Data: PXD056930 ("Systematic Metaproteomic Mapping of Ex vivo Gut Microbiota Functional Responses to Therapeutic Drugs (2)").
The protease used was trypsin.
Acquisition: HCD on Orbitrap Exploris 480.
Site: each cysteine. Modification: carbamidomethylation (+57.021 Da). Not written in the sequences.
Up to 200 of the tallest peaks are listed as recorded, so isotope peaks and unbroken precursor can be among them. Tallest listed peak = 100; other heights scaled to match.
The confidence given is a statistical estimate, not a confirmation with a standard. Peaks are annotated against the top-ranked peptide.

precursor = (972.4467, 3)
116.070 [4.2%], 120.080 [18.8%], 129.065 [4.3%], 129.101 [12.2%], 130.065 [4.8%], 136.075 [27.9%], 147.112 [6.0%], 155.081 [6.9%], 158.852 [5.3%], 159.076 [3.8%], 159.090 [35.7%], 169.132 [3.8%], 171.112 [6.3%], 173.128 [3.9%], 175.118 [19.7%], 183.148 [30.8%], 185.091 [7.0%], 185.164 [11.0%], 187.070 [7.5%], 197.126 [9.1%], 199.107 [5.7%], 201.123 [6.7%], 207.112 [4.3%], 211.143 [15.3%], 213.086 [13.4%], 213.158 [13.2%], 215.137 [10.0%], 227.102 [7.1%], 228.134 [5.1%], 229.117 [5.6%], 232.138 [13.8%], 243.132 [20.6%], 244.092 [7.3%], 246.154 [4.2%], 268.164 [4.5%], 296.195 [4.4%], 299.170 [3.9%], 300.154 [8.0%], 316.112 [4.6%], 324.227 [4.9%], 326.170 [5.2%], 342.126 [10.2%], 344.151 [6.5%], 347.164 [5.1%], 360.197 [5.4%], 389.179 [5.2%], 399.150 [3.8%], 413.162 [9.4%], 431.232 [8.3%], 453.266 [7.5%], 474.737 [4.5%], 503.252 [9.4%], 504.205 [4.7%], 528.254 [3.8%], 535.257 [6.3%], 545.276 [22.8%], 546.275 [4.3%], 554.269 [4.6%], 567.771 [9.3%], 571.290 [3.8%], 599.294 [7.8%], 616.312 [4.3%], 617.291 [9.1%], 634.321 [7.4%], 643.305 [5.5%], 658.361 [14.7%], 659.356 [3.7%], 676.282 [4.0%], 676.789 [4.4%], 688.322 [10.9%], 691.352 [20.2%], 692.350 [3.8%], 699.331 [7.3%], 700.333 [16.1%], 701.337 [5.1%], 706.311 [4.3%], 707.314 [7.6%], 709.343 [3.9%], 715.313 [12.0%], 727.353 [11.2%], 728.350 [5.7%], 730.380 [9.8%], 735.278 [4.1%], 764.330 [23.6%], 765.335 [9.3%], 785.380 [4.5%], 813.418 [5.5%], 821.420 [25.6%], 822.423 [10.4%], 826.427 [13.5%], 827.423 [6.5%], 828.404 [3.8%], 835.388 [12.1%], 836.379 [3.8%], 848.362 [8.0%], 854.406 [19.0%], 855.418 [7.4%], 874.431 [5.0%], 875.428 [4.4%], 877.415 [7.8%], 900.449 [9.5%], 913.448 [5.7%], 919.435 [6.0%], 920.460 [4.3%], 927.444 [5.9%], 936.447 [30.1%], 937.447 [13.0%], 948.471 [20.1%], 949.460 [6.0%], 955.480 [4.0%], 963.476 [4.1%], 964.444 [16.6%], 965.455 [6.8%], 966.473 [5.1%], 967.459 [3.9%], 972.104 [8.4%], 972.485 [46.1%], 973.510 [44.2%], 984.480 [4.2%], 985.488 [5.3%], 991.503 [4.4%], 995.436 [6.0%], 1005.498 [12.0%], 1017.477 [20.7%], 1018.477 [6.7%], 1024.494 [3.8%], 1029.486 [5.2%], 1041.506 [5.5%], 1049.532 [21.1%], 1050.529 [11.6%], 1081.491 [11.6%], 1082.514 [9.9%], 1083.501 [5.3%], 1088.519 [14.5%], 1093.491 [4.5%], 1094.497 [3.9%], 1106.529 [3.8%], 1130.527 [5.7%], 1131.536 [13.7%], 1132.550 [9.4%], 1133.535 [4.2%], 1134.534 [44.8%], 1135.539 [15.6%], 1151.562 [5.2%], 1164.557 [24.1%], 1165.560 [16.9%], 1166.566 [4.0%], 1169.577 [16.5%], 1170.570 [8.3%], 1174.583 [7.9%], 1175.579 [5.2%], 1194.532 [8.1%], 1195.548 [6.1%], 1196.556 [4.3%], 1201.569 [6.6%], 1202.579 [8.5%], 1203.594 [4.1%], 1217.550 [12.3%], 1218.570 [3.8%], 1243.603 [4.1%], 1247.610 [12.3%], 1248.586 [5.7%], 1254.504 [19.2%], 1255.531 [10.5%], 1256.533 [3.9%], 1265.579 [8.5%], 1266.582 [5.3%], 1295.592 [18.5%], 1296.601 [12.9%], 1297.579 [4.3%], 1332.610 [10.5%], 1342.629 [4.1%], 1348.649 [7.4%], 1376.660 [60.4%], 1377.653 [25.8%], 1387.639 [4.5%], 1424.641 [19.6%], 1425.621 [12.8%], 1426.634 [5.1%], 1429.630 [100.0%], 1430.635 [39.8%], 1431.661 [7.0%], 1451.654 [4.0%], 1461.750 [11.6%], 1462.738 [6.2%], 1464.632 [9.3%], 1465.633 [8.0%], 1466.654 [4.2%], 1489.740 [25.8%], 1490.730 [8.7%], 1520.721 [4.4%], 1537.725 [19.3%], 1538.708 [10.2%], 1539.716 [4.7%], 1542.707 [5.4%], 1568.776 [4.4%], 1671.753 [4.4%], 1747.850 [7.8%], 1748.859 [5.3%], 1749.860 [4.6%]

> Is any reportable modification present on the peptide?
Yes. To be listed: oxidation on M22.

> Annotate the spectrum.
175.118 y1+ +R | 232.138 y2+ +G | 347.164 y3+ +D | 503.252 y5+ +GV | 707.314 y7+ +GM(ox) | 764.330 y8+ +G | 877.415 y9+ +I | 964.444 y10+ +S | 1093.491 y11+ +E | 1194.532 y12+ +T | 1265.579 y13+ +A | 1451.654 y14+ +W | 199.107 b2+ +TP | 735.278 b6+ | 848.362 b7+ +L | 995.436 b8+ +F | 1254.504 b11+ +SGD | 1464.632 b13+ +PI | 700.333 y8-CH4SO+ | 813.418 y9-CH4SO+ | 900.449 y10-CH4SO+ | 1029.486 y11-CH4SO+ | 1201.569 y13-CH4SO+ | 171.112 a2+ | 300.154 a3+ | 120.080 immonium F | 136.075 immonium Y | 159.090 immonium W | 701.337 y8-CH4SO+ M+1 | 765.335 y8+ M+1 | 965.455 y10+ M+1 | 1094.497 y11+ M+1 | 1202.579 y13-CH4SO+ M+1 | 1266.582 y13+ M+1 | 1465.633 b13+ M+1

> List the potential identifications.
TPEYDELFSGDPIWATESIGGM(ox)GVDGR
P(correct): 90%

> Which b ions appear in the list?
b2, b6, b7, b8, b11 and b13.

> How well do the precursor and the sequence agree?
The computed m/z is 972.4395; the error is therefore +7.4 ppm.

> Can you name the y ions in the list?
y1, y2, y3, y5, y7, y8, y9, y10, y11, y12, y13 and y14.

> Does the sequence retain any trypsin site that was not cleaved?
No, none.